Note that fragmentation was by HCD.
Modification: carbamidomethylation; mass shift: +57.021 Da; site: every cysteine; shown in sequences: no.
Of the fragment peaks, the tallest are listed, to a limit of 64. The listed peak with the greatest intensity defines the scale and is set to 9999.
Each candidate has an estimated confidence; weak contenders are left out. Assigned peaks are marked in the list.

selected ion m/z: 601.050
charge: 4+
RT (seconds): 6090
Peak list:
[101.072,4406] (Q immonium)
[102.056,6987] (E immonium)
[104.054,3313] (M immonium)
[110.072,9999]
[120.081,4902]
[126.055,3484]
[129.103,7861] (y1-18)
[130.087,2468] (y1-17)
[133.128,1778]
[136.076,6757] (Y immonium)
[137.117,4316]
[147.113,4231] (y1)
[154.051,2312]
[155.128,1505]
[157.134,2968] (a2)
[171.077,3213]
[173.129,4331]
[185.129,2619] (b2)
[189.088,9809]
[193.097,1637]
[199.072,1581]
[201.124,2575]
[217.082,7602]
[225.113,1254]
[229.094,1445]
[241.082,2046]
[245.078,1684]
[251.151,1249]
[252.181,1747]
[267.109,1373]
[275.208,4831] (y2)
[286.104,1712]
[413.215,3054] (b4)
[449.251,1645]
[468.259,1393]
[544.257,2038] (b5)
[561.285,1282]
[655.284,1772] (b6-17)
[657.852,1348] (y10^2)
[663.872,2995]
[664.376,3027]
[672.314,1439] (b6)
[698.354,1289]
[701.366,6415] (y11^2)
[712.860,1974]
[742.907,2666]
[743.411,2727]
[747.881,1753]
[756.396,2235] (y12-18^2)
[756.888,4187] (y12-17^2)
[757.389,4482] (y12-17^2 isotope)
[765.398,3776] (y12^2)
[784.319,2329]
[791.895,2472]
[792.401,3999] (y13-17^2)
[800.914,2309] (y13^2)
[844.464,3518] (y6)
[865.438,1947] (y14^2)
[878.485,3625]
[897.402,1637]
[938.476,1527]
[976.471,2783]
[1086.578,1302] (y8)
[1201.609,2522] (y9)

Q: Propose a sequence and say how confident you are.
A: LANNMQEAQSIDEIYKYDKK, probability 0.99

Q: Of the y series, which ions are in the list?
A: y1, y2, y6, y8, y9, y10, y11, y12, y13 and y14.

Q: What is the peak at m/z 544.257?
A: m/z 544.257 is labelled b5, which refers to the first 5 residues (LANNM), charge 1+.

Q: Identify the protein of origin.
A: COP9 signalosome complex subunit 5 (COPS5, Q92905), residues 15 to 34.

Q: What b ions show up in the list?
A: b2, b4, b5 and b6.